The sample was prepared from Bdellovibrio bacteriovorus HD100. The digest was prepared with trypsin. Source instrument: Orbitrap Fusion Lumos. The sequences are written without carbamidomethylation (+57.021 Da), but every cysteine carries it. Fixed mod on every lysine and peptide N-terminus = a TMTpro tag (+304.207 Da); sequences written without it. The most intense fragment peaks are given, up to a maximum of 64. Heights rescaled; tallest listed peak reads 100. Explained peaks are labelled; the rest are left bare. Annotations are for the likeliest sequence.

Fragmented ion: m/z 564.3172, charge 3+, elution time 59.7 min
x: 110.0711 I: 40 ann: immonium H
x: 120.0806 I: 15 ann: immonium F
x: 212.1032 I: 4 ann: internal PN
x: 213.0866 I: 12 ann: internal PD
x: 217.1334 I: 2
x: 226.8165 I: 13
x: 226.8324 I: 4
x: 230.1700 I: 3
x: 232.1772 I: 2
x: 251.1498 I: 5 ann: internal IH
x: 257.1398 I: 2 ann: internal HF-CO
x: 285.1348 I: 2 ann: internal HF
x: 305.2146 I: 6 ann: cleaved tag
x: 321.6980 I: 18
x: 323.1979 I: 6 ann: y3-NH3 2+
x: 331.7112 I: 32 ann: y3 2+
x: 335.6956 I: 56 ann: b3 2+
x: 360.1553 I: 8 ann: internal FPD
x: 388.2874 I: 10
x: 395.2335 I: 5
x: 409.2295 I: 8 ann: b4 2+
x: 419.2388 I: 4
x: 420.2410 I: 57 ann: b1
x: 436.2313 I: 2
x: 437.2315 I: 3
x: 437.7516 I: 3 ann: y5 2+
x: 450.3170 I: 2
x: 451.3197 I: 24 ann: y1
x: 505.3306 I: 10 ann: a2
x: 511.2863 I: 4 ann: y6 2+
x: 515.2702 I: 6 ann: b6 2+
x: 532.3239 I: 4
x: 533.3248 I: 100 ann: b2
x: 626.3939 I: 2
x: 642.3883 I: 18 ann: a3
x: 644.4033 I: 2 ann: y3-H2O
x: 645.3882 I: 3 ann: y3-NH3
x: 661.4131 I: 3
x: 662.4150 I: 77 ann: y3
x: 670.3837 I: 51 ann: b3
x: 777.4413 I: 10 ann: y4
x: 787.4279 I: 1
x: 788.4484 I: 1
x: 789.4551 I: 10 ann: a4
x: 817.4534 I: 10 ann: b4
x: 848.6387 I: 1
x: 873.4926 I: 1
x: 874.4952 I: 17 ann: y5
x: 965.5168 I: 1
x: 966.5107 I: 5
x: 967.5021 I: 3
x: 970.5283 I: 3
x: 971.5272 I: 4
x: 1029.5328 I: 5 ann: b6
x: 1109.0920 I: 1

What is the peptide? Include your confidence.
DIHFPDPNK
Probability correct: 0.99

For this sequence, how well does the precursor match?
The deviation from the calculated m/z of 564.3185 is -2.2 ppm.